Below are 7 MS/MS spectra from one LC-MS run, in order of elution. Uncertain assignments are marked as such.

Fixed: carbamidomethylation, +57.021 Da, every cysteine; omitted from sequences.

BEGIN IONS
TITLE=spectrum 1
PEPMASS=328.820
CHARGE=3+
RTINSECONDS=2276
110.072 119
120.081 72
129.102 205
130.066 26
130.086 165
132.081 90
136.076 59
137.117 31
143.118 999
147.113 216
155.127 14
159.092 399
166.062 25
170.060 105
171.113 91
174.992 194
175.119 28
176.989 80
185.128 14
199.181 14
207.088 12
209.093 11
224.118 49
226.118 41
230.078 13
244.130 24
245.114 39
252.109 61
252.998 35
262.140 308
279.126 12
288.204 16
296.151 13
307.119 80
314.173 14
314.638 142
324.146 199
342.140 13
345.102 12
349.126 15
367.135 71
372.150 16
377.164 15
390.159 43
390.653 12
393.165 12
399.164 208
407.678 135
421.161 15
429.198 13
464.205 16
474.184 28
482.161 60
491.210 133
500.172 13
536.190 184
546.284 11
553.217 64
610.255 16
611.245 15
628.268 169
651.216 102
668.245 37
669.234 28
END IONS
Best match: GIWHNDN(deam)K, 90%
Cleavages seen: 6 of 7 | Order not shown by the fragments: G1-I2
Matched peaks: 110.072 -> imm H; 129.102 -> y1-H2O; 130.086 -> y1-NH3; 143.118 -> a2; 147.113 -> y1; 159.092 -> imm W; 171.113 -> b2; 230.078 -> int ND; 244.130 -> y2-H2O; 245.114 -> y2-NH3; 252.109 -> int HN; 262.140 -> y2; 296.151 -> int WH-CO; 314.638 -> y5(2+); 324.146 -> int WH; 345.102 -> int NDN(deam); 367.135 -> int HND; 377.164 -> y3; 399.164 -> y6-NH3(2+); 407.678 -> y6(2+); 474.184 -> y4-NH3; 482.161 -> int HNDN(deam); 491.210 -> y4; 553.217 -> int WHND; 610.255 -> y5-H2O; 611.245 -> y5-NH3; 628.268 -> y5

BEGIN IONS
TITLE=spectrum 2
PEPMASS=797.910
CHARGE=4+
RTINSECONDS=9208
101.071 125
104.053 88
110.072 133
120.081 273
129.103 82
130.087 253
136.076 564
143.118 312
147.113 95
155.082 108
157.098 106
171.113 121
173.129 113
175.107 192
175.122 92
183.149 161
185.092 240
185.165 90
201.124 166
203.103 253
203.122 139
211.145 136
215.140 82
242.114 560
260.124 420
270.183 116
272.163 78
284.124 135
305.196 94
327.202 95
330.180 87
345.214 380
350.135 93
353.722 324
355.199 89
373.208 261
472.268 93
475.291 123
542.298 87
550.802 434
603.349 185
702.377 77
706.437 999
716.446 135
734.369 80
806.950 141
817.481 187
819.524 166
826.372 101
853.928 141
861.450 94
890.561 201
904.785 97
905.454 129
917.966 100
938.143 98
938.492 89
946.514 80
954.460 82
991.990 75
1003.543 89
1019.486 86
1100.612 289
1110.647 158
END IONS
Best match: FSLESLGISSLQTSDHGTVQPGETIQSQIK at M+1, 90%
Cleavages seen: 8 of 29 | Protein: Protein-glutamine gamma-glutamyltransferase 4 (TGM4, P49221) | Order not shown by the fragments: F1-G7, I8-Q20, T24-I25, S27-I29
Matched peaks: 101.071 -> imm Q; 110.072 -> imm H; 120.081 -> imm F; 129.103 -> y1-H2O; 130.087 -> y1-NH3; 147.113 -> y1; 284.124 -> int PGE; 330.180 -> b3-H2O; 475.291 -> y4; 542.298 -> y10-NH3(2+); 550.802 -> y10(2+); 603.349 -> y5; 734.369 -> b7; 817.481 -> y7; 946.514 -> y8; 954.460 -> y18-H2O(2+); 1003.543 -> y9; 1100.612 -> y10

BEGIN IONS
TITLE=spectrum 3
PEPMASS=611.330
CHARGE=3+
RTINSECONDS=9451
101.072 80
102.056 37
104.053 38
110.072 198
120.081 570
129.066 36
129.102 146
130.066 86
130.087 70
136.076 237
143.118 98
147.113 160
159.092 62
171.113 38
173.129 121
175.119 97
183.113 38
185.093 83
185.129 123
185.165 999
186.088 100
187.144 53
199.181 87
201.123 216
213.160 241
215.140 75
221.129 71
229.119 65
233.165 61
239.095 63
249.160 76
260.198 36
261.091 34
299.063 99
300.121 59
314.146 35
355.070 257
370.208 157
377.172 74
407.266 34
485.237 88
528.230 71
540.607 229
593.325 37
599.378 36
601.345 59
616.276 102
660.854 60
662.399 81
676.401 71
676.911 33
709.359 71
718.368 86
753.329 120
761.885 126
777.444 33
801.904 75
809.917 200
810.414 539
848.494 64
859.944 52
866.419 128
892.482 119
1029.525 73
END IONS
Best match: LVGQQYLHDALGEFIK at M+1, 80%
Matched peaks: 101.072 -> imm Q; 102.056 -> imm E; 110.072 -> imm H; 120.081 -> imm F; 129.102 -> y1-H2O; 130.087 -> y1-NH3; 136.076 -> imm Y; 147.113 -> y1; 185.165 -> a2; 213.160 -> b2; 260.198 -> y2; 314.146 -> int GQQ; 407.266 -> y3; 593.325 -> y5; 777.444 -> y7; 809.917 -> y14(2+); 810.414 -> y14(2+) M+1; 892.482 -> y8; 1029.525 -> y9

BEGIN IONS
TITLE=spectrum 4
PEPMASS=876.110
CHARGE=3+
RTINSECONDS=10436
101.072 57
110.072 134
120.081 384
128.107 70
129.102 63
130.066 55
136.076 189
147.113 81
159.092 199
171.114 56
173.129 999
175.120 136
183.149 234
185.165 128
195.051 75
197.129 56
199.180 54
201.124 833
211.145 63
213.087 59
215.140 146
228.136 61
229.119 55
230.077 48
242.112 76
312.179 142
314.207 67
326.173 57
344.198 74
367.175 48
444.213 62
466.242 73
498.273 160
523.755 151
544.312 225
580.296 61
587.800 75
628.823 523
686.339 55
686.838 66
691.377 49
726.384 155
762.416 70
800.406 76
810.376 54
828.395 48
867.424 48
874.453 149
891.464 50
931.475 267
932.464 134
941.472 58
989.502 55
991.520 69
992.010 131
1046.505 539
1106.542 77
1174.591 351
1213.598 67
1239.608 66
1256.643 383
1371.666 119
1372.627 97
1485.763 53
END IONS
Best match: SILTDN(deam)PTWIIDPIDGTTNFVHR, 99%
Cleavages seen: 12 of 22 | Protein: Inositol monophosphatase 1 (IMPA1, P29218) | Order not shown by the fragments: S1-I2, D5-N6, P7-I11, T17-V21
Matched peaks: 110.072 -> imm H; 120.081 -> imm F; 159.092 -> imm W; 173.129 -> a2; 175.120 -> y1; 183.149 -> int PI-CO; 197.129 -> int LT-H2O; 201.124 -> b2; 211.145 -> int PI; 213.087 -> int N(deam)P; 215.140 -> int LT; 229.119 -> int ID; 312.179 -> y2; 314.207 -> b3; 326.173 -> int IDP; 466.242 -> y8(2+); 498.273 -> int PTWI; 523.755 -> y9(2+); 580.296 -> y10(2+); 628.823 -> y11(2+); 686.339 -> y12(2+); 686.838 -> y12(2+) M+1; 726.384 -> int PTWIID; 874.453 -> y7; 931.475 -> y8; 991.520 -> y17(2+); 1046.505 -> y9; 1106.542 -> y19(2+); 1213.598 -> y21(2+); 1239.608 -> y11-NH3; 1256.643 -> y11; 1371.666 -> y12

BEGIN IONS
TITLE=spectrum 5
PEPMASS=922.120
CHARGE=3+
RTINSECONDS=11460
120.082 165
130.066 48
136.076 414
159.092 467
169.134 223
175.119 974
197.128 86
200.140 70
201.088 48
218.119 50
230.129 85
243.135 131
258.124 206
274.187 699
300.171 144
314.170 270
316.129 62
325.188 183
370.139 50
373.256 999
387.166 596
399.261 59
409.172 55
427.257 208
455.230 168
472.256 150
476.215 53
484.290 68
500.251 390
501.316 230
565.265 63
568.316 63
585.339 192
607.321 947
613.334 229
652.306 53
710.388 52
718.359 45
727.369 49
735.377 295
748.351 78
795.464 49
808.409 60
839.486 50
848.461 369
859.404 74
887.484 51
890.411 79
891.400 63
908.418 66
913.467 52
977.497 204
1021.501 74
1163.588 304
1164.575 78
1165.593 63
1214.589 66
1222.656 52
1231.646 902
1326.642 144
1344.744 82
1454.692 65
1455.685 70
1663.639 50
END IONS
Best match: ASYSGVSLFSNPVQYWEIQPSTFR at M+1, 85%
Cleavages seen: 11 of 23 | Protein: Decorin (DCN, P07585) | Order not shown by the fragments: A1-S4, G5-V6, L8-V13, P20-F23
Matched peaks: 120.082 -> imm F; 136.076 -> imm Y; 159.092 -> imm W; 175.119 -> y1; 325.188 -> int PVQ; 409.172 -> b4; 565.265 -> b6; 607.321 -> y5; 652.306 -> b7; 718.359 -> y6-NH3; 735.377 -> y6; 848.461 -> y7; 977.497 -> y8; 1163.588 -> y9; 1326.642 -> y10; 1454.692 -> y11; 1455.685 -> y11 M+1

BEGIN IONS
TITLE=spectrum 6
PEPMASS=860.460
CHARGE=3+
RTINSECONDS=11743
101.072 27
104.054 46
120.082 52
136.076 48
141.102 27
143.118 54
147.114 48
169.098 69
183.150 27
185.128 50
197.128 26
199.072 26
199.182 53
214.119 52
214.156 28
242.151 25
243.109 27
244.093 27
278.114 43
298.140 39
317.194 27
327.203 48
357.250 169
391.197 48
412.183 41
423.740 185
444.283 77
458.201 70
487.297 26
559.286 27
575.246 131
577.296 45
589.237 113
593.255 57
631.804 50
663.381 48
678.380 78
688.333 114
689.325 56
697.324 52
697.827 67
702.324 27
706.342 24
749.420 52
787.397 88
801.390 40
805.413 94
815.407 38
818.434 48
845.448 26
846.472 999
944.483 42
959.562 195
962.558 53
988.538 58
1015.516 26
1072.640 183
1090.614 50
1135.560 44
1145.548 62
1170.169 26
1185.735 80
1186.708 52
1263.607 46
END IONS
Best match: ESVNYLVSQQNMLLIPASFSPLK at M+1, 90%
Cleavages seen: 12 of 22 | Protein: Protein NipSnap homolog 3B (NIPSNAP3B, Q9BS92) | Order not shown by the fragments: E1-Y5, S8-M12, S18-F19, P21-L22
Matched peaks: 101.072 -> imm Q; 104.054 -> imm M; 120.082 -> imm F; 136.076 -> imm Y; 141.102 -> int PA-CO; 147.114 -> y1; 169.098 -> int PA; 199.072 -> b2-H2O; 214.119 -> int VN; 243.109 -> int QN; 278.114 -> int NY; 298.140 -> b3-H2O; 357.250 -> y3; 391.197 -> int NYL; 412.183 -> b4-H2O; 423.740 -> y8(2+); 444.283 -> y4; 458.201 -> int SQQN; 575.246 -> b5-H2O; 593.255 -> b5; 678.380 -> y6; 688.333 -> b6-H2O; 706.342 -> b6; 749.420 -> y7; 787.397 -> b7-H2O; 805.413 -> b7; 846.472 -> y8; 959.562 -> y9; 1072.640 -> y10; 1185.735 -> y11

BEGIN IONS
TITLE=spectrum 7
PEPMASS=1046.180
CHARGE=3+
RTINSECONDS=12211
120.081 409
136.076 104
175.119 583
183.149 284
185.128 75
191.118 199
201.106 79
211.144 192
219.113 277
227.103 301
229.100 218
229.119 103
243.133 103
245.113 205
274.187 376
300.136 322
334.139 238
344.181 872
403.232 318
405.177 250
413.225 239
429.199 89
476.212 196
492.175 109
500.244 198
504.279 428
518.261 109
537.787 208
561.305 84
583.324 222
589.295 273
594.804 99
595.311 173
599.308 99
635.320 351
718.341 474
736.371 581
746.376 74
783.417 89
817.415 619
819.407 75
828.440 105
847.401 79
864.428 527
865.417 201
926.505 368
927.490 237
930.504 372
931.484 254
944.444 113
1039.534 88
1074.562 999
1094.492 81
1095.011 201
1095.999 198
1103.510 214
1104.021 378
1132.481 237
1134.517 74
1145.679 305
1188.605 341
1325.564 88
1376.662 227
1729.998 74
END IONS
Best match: AFADALEVIPMALSENSGMNPIQTMTEVR at M+1, 85%
Cleavages seen: 17 of 28 | Protein: T-complex protein 1 subunit epsilon (CCT5, P48643) | Order not shown by the fragments: A1-F2, A3-D4, P10-S17, G18-M19, P21-I22
Matched peaks: 120.081 -> imm F; 175.119 -> y1; 183.149 -> int IP-CO; 185.128 -> int AL; 191.118 -> a2; 201.106 -> b2-H2O; 211.144 -> int IP; 219.113 -> b2; 229.100 -> int PM; 229.119 -> int EV; 243.133 -> int LE; 274.187 -> y2; 300.136 -> int PMA; 334.139 -> int FAD; 403.232 -> y3; 405.177 -> b4; 413.225 -> int IPMA; 429.199 -> int DALE; 476.212 -> b5; 504.279 -> y4; 537.787 -> y9(2+); 561.305 -> a6; 589.295 -> b6; 594.804 -> y10(2+); 595.311 -> y10(2+) M+1; 635.320 -> y5; 718.341 -> b7; 736.371 -> y6; 817.415 -> b8; 847.401 -> y7-NH3; 864.428 -> y7; 930.504 -> b9; 1074.562 -> y9; 1094.492 -> y20-H2O(2+); 1095.011 -> y20-NH3(2+); 1103.510 -> y20(2+); 1104.021 -> y20(2+) M+1; 1188.605 -> y10; 1376.662 -> y12

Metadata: Taxonomy: Homo sapiens. Sample details: material: prostate tissue, FFPE radical prostatectomy; method: Super-SILAC spike-in standard, Q Exactive; extract: whole cell protein extract, FASP digest, SAX fractionation. The sample was digested using trypsin. The experiment used HCD for fragmentation.